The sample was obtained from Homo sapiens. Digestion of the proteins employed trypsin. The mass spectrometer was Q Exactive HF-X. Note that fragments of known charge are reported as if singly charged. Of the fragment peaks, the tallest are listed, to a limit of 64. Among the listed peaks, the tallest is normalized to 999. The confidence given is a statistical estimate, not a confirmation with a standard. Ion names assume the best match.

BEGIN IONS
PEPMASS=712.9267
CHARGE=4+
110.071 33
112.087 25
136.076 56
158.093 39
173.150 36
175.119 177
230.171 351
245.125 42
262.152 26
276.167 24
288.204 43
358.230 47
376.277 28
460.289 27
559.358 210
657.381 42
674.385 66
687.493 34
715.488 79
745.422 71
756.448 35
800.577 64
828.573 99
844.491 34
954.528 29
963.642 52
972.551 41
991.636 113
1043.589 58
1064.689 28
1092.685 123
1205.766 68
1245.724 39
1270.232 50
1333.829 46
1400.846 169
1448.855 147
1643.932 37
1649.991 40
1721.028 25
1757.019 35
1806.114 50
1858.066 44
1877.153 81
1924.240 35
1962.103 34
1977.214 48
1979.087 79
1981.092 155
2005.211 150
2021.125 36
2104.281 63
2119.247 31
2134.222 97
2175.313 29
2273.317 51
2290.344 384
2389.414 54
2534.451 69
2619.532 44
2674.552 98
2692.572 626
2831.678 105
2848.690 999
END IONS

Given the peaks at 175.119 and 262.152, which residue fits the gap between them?
The spacing comes out at 87.033. That corresponds to serine (S), residue mass 87.032.

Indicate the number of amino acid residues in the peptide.
19 residues long.

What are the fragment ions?
precursor: 2848.69
b14: 2290.34
cleaved tag: 230.17
y5: 559.36
y1: 175.12
y11: 1400.85
b11: 2005.21
b8: 1448.86
b5: 1092.69
b4: 991.64
b3: 828.57
y17: 2134.22
b10: 1877.15
b2: 715.49
y7: 745.42
b6: 1205.77
y6: 674.39
a3: 800.58
b12: 2104.28
y10: 1043.59
Imm-Y: 136.08
b15: 2389.41
a4: 963.64
b14-NH3: 2273.32
b9: 1806.11
a11: 1977.21
b1: 358.23
b7: 1333.83
y15: 1858.07
y2-NH3: 245.13
y9: 972.55
y1-NH3: 158.09
y13: 1643.93
y16: 2021.13
y14: 1757.02
y8: 844.49
a2: 687.49
b13: 2175.31
a5: 1064.69
y4: 460.29
y2: 262.15
Imm-R-NH3: 112.09

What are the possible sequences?
[+229.1629]-QK[+229.1629]LYTLQDK[+229.1629]AQVADVVVSR, 99%

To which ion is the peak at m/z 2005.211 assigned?
The annotation at m/z 2005.211 is b11, which stands for the first 11 residues (QKLYTLQDKAQ), charge 1+.

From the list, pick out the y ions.
y1, y2, y4, y5, y6, y7, y8, y9, y10, y11, y13, y14, y15, y16 and y17.